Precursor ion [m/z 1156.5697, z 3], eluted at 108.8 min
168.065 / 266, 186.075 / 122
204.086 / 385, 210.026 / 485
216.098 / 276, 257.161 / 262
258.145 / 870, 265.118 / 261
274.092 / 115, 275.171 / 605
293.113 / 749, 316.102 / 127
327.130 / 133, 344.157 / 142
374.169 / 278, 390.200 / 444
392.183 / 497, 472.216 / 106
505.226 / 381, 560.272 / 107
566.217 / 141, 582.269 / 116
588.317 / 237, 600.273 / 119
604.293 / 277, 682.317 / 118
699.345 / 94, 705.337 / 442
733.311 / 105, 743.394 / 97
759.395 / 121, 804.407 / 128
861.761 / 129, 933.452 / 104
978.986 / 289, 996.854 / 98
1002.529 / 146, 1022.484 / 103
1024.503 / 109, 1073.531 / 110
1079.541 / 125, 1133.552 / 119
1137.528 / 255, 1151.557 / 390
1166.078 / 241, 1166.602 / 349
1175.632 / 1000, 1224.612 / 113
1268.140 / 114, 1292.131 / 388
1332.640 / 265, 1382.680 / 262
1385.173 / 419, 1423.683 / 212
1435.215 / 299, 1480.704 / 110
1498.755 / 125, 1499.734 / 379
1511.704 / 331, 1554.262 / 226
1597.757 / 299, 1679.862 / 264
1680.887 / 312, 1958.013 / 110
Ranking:
1. TNQQGAVWHDFNLPNLDRDITVEVTVDDQK (99%)
PTMs: none; Chemical formula: C150H231N43O52; Calculated mass: 3466.6753 Da; Mass error: +3.4 ppm; Matched intensity: 48%; Backbone bonds with an ion: 18 of 29; Protein match: Complement C4 (LOC106573398, A0ABM3EVL7); Location: 412-441; Measured neutral mass: 3466.687 Da; Order taken from the database: T1-N2, G5-A6, F11-L13, P14-D17, R18-I20, T21-V22, Q29-K30
Annotated peaks: b(2) = 216.098; y(2)-H2O = 257.161; y(2)-NH3 = 258.145; y(2) = 275.171; b(3)-NH3 = 327.130; b(3) = 344.157; y(3) = 390.200; b(4) = 472.216; y(4) = 505.226; b(6)-H2O = 582.269; b(6) = 600.273; y(5) = 604.293; b(7)-NH3 = 682.317; b(7) = 699.345; y(6) = 705.337; y(13)(2+) = 759.395; y(7) = 804.407; y(8) = 933.452; y(17)(2+) = 978.986; b(9) = 1022.484; y(10) = 1133.552; b(10) = 1137.528; y(20)(2+) = 1166.078; b(22)(2+) = 1268.140; y(22)(2+) = 1292.131; b(23)(2+) = 1332.640; y(23)(2+) = 1385.173; b(25)-H2O(2+) = 1423.683; y(26)(2+) = 1498.755; b(13) = 1511.704; y(27)-NH3(2+) = 1554.262

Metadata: Taxon: Salmo salar. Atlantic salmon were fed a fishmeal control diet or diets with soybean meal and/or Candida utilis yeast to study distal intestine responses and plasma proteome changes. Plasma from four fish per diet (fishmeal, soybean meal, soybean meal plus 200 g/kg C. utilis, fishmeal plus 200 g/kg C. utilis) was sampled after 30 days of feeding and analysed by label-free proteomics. Experimental condition: material: blood plasma. Proteins were subjected to digestion with trypsin. Instrument for these spectra: Q Exactive.